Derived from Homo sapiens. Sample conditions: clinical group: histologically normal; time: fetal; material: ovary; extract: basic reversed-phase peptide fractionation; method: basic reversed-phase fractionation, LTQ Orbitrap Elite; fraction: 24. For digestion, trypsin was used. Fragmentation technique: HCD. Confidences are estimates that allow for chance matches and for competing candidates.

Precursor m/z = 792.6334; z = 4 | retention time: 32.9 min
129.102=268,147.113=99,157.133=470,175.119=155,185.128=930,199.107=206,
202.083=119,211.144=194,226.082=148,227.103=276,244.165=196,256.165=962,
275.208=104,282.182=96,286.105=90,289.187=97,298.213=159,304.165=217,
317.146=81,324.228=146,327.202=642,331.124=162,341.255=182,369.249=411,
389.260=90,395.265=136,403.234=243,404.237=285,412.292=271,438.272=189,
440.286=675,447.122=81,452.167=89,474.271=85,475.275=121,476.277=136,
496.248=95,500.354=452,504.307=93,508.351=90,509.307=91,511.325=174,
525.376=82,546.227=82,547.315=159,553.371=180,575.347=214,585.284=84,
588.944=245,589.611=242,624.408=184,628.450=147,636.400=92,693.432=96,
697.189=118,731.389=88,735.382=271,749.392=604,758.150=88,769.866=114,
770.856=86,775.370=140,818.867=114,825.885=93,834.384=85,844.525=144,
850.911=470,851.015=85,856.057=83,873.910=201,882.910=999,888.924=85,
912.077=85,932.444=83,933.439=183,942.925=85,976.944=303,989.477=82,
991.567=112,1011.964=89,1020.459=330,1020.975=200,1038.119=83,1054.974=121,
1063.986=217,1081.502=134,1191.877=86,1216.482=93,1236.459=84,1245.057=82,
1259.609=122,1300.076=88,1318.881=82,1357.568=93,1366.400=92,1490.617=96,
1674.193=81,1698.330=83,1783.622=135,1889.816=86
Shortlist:
  LAALALASSENSSSTPEEC(+57.02)EEM(+15.99)SEKPKKK, probability 99%
Share of listed intensity explained: 57%
Precursor neutral mass: 3166.504 Da
Order not shown by the fragments: L1-A2, S8-N11, E18-E21, S23-E24, P26-K27
Peaks accounted for: 129.102 is y1-H2O; 147.113 is y1; 157.133 is a2; 185.128 is b2; 199.107 is TP internal; 202.083 is NS internal; 227.103 is PE internal; 256.165 is b3; 275.208 is y2; 282.182 is y7+++; 298.213 is LAL internal; 327.202 is AALA internal; 331.124 is SEN internal; 341.255 is a4; 369.249 is b4; 412.292 is a5; 440.286 is b5; 500.354 is y4; 525.376 is a6; 553.371 is b6; 588.944 is y14+++; 624.408 is b7; 628.450 is y5; 693.432 is b8-H2O; 769.866 is y12++; 834.384 is y13++; 844.525 is y7; 850.911 is y14-CH4SO++; 873.910 is y14-H2O++; 882.910 is y14++; 933.439 is y15++; 976.944 is y16++; 991.567 is y8; 1011.964 is y17-NH3++; 1020.459 is y17++; 1054.974 is y18-H2O++; 1063.986 is y18++